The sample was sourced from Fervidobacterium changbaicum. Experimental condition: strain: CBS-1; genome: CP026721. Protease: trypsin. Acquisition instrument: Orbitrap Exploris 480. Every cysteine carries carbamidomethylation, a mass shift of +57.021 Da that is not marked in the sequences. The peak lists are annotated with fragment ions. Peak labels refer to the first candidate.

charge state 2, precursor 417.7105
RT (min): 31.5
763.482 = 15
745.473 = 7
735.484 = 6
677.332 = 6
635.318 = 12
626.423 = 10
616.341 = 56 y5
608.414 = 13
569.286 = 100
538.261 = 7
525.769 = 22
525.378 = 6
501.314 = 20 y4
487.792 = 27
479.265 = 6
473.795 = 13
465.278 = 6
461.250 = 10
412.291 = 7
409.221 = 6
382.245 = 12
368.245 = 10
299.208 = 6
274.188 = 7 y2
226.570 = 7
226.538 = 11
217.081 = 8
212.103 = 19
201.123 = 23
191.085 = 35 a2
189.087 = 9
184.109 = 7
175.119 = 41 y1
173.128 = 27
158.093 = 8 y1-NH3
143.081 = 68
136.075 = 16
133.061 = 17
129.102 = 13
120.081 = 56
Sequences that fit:
* SMDNLVR (95%)
Modifications: none; Molecular formula: C33H59N11O12S; Calculated monoisotopic mass: 833.4065 Da; Precursor mass error: -0.1 ppm; Share of listed intensity explained: 22%; Bond coverage: 4 of 6; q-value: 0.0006; Source protein: Large ribosomal subunit protein bL19 (rplS, A0ABX5QQ67); Position in protein: 2-8; Stretches of unproven order: S1-M2, N4-L5